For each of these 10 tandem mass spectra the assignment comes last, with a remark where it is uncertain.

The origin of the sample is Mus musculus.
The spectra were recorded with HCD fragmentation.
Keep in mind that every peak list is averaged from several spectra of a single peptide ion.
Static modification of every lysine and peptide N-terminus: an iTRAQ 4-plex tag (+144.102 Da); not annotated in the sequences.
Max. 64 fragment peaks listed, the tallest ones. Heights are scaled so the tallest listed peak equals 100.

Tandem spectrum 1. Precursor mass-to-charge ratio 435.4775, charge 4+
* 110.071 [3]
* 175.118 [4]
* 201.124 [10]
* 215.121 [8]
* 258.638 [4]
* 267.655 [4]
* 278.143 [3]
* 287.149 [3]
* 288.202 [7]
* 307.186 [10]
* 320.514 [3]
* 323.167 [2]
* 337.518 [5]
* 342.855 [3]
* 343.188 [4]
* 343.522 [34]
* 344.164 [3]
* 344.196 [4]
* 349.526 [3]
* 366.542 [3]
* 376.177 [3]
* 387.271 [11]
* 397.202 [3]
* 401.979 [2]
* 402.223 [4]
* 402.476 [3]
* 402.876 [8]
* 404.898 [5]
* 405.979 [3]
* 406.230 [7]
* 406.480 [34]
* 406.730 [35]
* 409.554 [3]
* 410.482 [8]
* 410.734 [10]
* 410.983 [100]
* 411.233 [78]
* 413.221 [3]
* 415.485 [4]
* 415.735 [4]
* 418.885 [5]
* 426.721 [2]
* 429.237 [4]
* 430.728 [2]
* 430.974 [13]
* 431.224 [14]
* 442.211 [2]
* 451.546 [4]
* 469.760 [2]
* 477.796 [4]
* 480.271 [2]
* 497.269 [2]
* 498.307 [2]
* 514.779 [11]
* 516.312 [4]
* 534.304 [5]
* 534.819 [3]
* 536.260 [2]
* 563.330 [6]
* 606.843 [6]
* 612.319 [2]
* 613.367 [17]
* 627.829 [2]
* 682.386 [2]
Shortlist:
#1 FHSGNKS(+79.97)PEVLR (prob. 0.99)
Ion assignments: immonium H = 110.071; y1 = 175.118; b2^2+ = 215.121; b3^2+ = 258.638; b4-H2O^2+ = 278.143; b4^2+ = 287.149; y2 = 288.202; y5^2+ = 307.186; b6^3+ = 320.514; b7^3+ = 376.177; y3 = 387.271; precursor-H3PO4^4+ = 410.983; precursor-H3PO4^4+ isotope = 411.233; b2 = 429.237; precursor-H2O^4+ = 430.974; precursor-NH3^4+ = 431.224; b9^3+ = 451.546; y7-H3PO4^2+ = 477.796; b6^2+ = 480.271; y4-H2O = 498.307; b7-H3PO4^2+ = 514.779; y4 = 516.312; y8-H3PO4^2+ = 534.819; y9-H3PO4^2+ = 563.330; y10-H3PO4^2+ = 606.843; y5 = 613.367; b9-H3PO4^2+ = 627.829; y6-H3PO4 = 682.386

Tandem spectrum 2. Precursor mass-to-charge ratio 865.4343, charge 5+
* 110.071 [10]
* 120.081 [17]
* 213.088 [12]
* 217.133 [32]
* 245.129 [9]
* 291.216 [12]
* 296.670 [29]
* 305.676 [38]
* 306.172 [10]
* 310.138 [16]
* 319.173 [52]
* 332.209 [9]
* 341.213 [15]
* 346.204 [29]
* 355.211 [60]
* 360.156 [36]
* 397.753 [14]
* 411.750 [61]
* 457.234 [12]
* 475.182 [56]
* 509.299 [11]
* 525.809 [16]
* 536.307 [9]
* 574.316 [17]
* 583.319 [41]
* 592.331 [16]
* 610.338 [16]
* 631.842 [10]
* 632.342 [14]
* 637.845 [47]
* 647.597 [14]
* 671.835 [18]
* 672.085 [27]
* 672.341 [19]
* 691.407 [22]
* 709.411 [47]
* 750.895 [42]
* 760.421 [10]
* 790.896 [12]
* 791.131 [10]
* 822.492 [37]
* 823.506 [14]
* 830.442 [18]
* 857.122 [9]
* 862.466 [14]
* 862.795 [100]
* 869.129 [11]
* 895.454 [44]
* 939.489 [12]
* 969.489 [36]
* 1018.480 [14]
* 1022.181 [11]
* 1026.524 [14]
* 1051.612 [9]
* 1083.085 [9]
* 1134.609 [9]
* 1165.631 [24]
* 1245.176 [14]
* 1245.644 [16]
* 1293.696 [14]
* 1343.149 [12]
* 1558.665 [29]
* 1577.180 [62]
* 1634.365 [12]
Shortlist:
#1 INHTVILDDPFDDPPDLLIPDRS(+79.97)PEPTKEQLDSGR (prob. 0.90)
Ion assignments: immonium H = 110.071; immonium F = 120.081; int DP = 213.088; int PF-CO = 217.133; int PF = 245.129; b4-H2O^2+ = 296.670; b4^2+ = 305.676; b4^2+ isotope = 306.172; int DPP = 310.138; y3 = 319.173; b5-H2O^2+ = 346.204; b5^2+ = 355.211; int DPF = 360.156; b6^2+ = 411.750; int ILDD = 457.234; int DDPF = 475.182; b3 = 509.299; b8^2+ = 525.809; int PPDLL = 536.307; b9-H2O^2+ = 574.316; b9^2+ = 583.319; b4-H2O = 592.331; b4 = 610.338; b10^2+ = 631.842; b10^2+ isotope = 632.342; y10^2+ = 637.845; b5-H2O = 691.407; b5 = 709.411; y12^2+ = 750.895; b6 = 822.492; b6 isotope = 823.506; y22^3+ = 895.454; y16-H3PO4^2+ = 969.489; y16^2+ = 1018.480; b9 = 1165.631; y21-H3PO4^2+ = 1245.176; y22-H3PO4^2+ = 1293.696

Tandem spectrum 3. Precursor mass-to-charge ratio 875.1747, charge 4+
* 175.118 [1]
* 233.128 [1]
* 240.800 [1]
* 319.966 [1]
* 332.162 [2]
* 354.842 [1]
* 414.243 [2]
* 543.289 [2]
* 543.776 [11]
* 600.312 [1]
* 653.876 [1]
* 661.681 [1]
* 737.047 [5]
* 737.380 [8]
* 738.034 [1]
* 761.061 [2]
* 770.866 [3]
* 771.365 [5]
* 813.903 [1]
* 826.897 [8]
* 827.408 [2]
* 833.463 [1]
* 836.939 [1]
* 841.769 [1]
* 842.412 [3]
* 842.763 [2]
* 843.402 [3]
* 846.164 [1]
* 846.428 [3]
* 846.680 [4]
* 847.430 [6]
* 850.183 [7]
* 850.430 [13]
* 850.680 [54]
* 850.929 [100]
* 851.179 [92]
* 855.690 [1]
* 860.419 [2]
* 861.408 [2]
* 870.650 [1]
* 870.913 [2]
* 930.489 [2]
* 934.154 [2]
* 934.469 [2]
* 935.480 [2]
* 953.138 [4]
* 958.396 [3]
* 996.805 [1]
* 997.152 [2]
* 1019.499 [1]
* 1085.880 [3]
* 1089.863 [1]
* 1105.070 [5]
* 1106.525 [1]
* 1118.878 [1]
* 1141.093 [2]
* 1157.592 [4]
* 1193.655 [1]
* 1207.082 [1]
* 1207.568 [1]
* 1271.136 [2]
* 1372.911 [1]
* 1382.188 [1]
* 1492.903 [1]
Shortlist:
#1 SLS(+79.97)EGPYPYAPELGKPANGDFGYRPAGYR (prob. 0.50)
#2 S(+79.97)LSEGPYPYAPELGKPANGDFGYRPAGYR (prob. 0.40)
Too few site-determining ions to place the modification firmly.
Ion assignments (first sequence): y1 = 175.118; int PYA = 332.162; b3-H3PO4 = 414.243; b4-H3PO4 = 543.289; y9^2+ = 543.776; b5-H3PO4 = 600.312; y17^3+ = 661.681; y19^3+ = 737.047; y19^3+ isotope = 737.380; y14^2+ = 770.866; y14^2+ isotope = 771.365; y22^3+ = 847.430; precursor-H3PO4^4+ = 850.680; precursor-H3PO4^4+ isotope = 850.929; precursor-H3PO4^4+ 2nd isotope = 851.179; b7-H3PO4 = 860.419; precursor-H2O^4+ = 870.650; precursor-NH3^4+ = 870.913; b15-H3PO4^2+ = 930.489; y24^3+ = 934.154; y16^2+ = 935.480; y25^3+ = 953.138; b7 = 958.396; b16-NH3^2+ = 1019.499; y19^2+ = 1105.070; b20-H3PO4^2+ = 1157.592

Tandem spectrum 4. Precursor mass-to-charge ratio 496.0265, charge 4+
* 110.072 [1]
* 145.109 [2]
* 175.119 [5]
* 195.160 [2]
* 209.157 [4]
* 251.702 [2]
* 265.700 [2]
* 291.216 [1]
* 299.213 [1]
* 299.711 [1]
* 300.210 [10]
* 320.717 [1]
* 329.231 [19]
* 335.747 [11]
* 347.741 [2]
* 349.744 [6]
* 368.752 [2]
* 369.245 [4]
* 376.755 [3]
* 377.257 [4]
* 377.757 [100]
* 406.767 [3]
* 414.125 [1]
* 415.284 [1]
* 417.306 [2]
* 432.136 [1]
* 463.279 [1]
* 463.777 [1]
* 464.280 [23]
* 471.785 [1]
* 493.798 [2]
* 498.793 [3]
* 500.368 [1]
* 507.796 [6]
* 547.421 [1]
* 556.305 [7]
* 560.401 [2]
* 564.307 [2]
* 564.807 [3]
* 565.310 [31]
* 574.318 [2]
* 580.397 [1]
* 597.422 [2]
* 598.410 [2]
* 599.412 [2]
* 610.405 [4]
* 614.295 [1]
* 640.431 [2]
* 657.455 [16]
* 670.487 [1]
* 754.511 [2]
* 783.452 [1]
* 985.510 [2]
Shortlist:
#1 KLS(+79.97)VGGDSDPPLKR (prob. 0.99)
Ion assignments: intact tag = 145.109; y1 = 175.119; b1^2+ = 209.157; b2^2+ = 265.700; b3-H3PO4^2+ = 300.210; y4-NH3^2+ = 320.717; y4^2+ = 329.231; b4-H3PO4^2+ = 349.744; y5-NH3^2+ = 369.245; y5^2+ = 377.757; b6-H3PO4^2+ = 406.767; b1 = 417.306; b7-H3PO4^2+ = 464.280; b8-H3PO4^2+ = 507.796; y3 = 560.401; y9^2+ = 564.807; b9-H3PO4^2+ = 565.310; int PPLK = 580.397; b3-H3PO4 = 599.412; b9^2+ = 614.295; y4-NH3 = 640.431; y4 = 657.455; y5 = 754.511

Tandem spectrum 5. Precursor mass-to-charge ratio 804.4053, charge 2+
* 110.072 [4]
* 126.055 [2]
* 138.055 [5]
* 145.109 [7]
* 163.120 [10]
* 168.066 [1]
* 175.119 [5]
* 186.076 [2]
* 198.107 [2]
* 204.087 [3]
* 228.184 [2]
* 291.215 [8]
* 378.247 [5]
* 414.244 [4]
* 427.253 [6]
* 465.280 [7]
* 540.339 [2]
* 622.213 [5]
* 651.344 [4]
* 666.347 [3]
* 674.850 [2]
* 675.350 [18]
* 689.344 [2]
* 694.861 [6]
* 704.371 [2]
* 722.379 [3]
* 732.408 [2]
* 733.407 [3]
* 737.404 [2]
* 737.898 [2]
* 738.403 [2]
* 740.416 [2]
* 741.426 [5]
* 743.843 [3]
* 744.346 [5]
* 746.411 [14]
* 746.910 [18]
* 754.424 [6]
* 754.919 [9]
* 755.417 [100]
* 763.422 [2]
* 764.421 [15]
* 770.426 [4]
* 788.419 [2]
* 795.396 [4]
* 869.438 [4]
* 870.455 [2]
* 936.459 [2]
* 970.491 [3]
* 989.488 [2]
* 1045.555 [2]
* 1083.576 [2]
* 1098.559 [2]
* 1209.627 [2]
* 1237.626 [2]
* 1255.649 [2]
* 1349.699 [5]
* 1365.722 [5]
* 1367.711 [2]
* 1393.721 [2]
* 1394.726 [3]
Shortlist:
#1 RGS(+79.97)LTFAGESSK (prob. 0.98)
Ion assignments: intact tag = 145.109; y1 = 291.215; y2 = 378.247; b3-H3PO4 = 427.253; y3 = 465.280; b4-H3PO4 = 540.339; y5 = 651.344; y6-H2O = 704.371; y6 = 722.379; precursor-H3PO4^2+ = 755.417; precursor-H2O^2+ = 795.396; y7 = 869.438; y7 isotope = 870.455; y8 = 970.491; b9-H3PO4 = 1045.555; y9 = 1083.576; y11-H3PO4 = 1209.627

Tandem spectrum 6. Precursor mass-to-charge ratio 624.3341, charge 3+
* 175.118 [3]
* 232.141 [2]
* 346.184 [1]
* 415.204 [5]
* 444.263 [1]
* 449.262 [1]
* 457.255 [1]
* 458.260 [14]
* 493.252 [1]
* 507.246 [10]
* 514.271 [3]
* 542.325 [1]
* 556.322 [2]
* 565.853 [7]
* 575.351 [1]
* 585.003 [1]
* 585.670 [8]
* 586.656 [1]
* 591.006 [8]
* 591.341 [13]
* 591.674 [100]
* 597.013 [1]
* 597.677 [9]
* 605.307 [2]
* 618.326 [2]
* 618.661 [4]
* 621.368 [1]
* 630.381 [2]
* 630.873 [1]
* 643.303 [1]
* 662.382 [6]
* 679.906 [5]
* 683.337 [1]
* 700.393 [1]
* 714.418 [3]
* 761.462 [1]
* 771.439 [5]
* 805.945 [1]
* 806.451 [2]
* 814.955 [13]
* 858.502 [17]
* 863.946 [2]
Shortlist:
#1 SNS(+79.97)VEKPVSSLLSR (prob. 0.99)
Ion assignments: y1 = 175.118; b1 = 232.141; b2 = 346.184; b3-H3PO4 = 415.204; b6-H3PO4^2+ = 458.260; b6^2+ = 507.246; b4-H3PO4 = 514.271; b8-H3PO4^2+ = 556.322; y9^2+ = 565.853; y5 = 575.351; precursor-H3PO4^3+ = 591.674; b8^2+ = 605.307; precursor-H2O^3+ = 618.326; precursor-NH3^3+ = 618.661; y10-H2O^2+ = 621.368; y10^2+ = 630.381; y10^2+ isotope = 630.873; y6 = 662.382; y11^2+ = 679.906; b10-H2O^2+ = 683.337; y12-H3PO4^2+ = 714.418; y13-H3PO4^2+ = 771.439; y8 = 858.502

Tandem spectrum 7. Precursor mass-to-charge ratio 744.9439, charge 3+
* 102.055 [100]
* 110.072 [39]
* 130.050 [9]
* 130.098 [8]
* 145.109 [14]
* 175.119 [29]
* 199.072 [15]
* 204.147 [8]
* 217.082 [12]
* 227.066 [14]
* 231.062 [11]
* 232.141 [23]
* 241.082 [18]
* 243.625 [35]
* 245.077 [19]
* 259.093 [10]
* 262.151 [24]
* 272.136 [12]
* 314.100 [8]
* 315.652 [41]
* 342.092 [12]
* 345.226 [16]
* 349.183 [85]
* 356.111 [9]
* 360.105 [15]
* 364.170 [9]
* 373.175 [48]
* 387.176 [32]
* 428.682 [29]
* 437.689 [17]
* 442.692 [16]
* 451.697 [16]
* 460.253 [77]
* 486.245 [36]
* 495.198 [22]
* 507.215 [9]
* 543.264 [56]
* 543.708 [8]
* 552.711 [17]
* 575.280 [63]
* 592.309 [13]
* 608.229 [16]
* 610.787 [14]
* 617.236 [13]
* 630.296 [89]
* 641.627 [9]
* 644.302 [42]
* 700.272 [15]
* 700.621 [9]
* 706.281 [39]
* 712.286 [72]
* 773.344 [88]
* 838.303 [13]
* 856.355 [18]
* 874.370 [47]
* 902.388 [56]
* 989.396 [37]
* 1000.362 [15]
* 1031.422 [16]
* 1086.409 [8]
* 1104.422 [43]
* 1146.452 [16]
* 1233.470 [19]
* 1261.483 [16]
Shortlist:
#1 SLDDS(+79.97)EEEDDEDSGHSSR (prob. 0.99)
Ion assignments: immonium E = 102.055; immonium H = 110.072; intact tag = 145.109; y1 = 175.119; a1 = 204.147; int ED-CO = 217.082; int ED-H2O = 227.066; int DD = 231.062; b1 = 232.141; int EE-H2O = 241.082; y4^2+ = 243.625; int ED = 245.077; int EE = 259.093; y2 = 262.151; y5^2+ = 272.136; y6^2+ = 315.652; int EDD-H2O = 342.092; b2 = 345.226; y3 = 349.183; int EDD = 360.105; y8-H2O^2+ = 428.682; y8^2+ = 437.689; b3 = 460.253; y4 = 486.245; y9^2+ = 495.198; y5 = 543.264; y10-H2O^2+ = 543.708; y10^2+ = 552.711; b4 = 575.280; y11-H2O^2+ = 608.229; y11^2+ = 617.236; y6 = 630.296; b5-H3PO4 = 644.302; precursor-H3PO4^3+ = 712.286; b6-H3PO4 = 773.344; y15-H3PO4^2+ = 838.303; y8-H2O = 856.355; y8 = 874.370; b7-H3PO4 = 902.388; y9 = 989.396; b7 = 1000.362; b8-H3PO4 = 1031.422; y10-H2O = 1086.409; y10 = 1104.422; b9-H3PO4 = 1146.452; y11 = 1233.470; b10-H3PO4 = 1261.483

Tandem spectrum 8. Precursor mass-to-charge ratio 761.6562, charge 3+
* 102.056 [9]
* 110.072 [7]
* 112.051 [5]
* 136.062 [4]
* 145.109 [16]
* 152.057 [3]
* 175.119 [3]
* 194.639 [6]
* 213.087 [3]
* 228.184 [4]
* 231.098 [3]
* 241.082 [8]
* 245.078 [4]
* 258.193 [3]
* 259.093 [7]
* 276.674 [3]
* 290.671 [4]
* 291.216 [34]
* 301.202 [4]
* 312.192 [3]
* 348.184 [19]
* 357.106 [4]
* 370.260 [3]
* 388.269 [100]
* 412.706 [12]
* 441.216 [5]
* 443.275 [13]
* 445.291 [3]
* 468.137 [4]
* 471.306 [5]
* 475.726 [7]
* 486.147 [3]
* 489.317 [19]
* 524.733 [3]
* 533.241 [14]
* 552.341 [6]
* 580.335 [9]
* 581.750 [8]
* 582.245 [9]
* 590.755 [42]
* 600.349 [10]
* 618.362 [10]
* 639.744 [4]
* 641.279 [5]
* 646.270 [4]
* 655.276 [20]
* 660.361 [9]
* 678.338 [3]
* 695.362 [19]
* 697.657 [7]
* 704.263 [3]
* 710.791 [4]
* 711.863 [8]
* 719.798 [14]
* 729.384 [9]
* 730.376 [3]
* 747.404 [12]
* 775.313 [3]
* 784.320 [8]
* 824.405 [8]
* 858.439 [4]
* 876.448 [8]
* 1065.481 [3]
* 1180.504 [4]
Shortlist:
#1 LANHDEGS(+79.97)DDEEEETPK (prob. 0.99)
Ion assignments: immonium E = 102.056; immonium H = 110.072; intact tag = 145.109; y2^2+ = 194.639; int ET-H2O = 213.087; int ET = 231.098; int EE-H2O = 241.082; int DE = 245.078; b1 = 258.193; int EE = 259.093; b4^2+ = 290.671; y1 = 291.216; b5^2+ = 348.184; y2-H2O = 370.260; y2 = 388.269; b6^2+ = 412.706; b7^2+ = 441.216; b3 = 443.275; y3-H2O = 471.306; b8-H3PO4^2+ = 475.726; y3 = 489.317; b9-H3PO4^2+ = 533.241; a4 = 552.341; b4 = 580.335; b10-H3PO4^2+ = 590.755; y4-H2O = 600.349; y4 = 618.362; b10^2+ = 639.744; b11-H3PO4^2+ = 655.276; b5-NH3 = 678.338; b5 = 695.362; b11^2+ = 704.263; b12-H3PO4^2+ = 719.798; y5-NH3 = 730.376; y5 = 747.404; b13-H3PO4^2+ = 784.320; b6 = 824.405; y6-H2O = 858.439; y6 = 876.448; b9-H3PO4 = 1065.481; b10-H3PO4 = 1180.504

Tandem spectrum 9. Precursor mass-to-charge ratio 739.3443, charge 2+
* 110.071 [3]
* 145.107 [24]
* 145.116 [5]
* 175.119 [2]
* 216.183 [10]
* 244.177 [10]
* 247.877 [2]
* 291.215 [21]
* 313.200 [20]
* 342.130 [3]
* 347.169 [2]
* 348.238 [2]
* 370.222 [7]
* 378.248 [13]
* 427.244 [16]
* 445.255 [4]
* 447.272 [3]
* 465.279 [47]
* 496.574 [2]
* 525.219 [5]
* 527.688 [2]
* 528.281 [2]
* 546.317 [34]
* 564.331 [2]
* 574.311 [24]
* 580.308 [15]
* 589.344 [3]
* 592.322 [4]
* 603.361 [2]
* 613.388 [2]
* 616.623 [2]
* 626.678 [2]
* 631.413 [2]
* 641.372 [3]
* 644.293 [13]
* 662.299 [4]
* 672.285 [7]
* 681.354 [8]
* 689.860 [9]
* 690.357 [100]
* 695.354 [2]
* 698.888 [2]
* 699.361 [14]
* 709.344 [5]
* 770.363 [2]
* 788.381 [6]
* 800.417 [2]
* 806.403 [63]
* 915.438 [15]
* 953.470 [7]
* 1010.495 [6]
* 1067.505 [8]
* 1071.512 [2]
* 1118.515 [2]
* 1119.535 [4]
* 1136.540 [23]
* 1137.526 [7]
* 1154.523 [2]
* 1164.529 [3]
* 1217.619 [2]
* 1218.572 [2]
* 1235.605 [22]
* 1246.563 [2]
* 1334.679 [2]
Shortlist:
#1 VS(+79.97)GGFPEDSSK (prob. 0.99)
Ion assignments: intact tag = 145.107; a1 = 216.183; b1 = 244.177; y1 = 291.215; b2-H3PO4 = 313.200; int PED = 342.130; b3-H3PO4 = 370.222; y2 = 378.248; b4-H3PO4 = 427.244; y3-H2O = 447.272; y3 = 465.279; b4 = 525.219; b5-H3PO4 = 574.311; y4 = 580.308; a5 = 644.293; b5 = 672.285; precursor-H3PO4^2+ = 690.357; y5 = 709.344; y6-H2O = 788.381; b7-H3PO4 = 800.417; y6 = 806.403; b8-H3PO4 = 915.438; y7 = 953.470; y8 = 1010.495; y9 = 1067.505; y10-H3PO4 = 1136.540; y10-H3PO4 isotope = 1137.526

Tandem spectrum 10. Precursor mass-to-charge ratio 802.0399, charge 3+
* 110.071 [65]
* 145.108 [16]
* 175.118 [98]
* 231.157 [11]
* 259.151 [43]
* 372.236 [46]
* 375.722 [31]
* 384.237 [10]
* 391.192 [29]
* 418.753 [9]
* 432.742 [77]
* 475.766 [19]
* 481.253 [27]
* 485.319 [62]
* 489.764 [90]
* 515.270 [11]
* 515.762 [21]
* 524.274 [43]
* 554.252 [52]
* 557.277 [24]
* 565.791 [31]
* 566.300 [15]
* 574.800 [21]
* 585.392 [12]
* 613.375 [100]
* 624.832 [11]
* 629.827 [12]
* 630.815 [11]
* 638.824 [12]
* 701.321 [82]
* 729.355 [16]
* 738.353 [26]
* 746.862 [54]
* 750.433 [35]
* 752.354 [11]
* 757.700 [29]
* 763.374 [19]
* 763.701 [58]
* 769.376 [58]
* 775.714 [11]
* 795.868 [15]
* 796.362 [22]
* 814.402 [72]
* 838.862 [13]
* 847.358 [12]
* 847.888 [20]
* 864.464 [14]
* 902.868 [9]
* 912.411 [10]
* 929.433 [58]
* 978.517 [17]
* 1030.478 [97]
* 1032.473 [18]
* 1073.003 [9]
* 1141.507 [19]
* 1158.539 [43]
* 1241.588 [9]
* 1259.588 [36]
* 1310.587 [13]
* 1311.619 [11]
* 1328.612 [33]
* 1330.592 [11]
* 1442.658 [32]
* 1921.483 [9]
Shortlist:
#1 NLLQHNNS(+79.97)TQTDIFYTDR (prob. 0.95)
Ion assignments: immonium H = 110.071; intact tag = 145.108; y1 = 175.118; a1 = 231.157; b1 = 259.151; b2 = 372.236; b5^2+ = 375.722; y3 = 391.192; b6^2+ = 432.742; b7-NH3^2+ = 481.253; b3 = 485.319; b7^2+ = 489.764; b8-H3PO4^2+ = 524.274; y4 = 554.252; b9-H3PO4^2+ = 574.800; b4 = 613.375; b10-H3PO4^2+ = 638.824; y5 = 701.321; b12-H3PO4^2+ = 746.862; b5 = 750.433; precursor-H3PO4^3+ = 769.376; precursor-NH3^3+ = 796.362; y6 = 814.402; y7-NH3 = 912.411; y7 = 929.433; b7 = 978.517; y8 = 1030.478; y9-NH3 = 1141.507; y9 = 1158.539; y10-H2O = 1241.588; y10 = 1259.588; y11-H3PO4 = 1328.612; y12-H3PO4 = 1442.658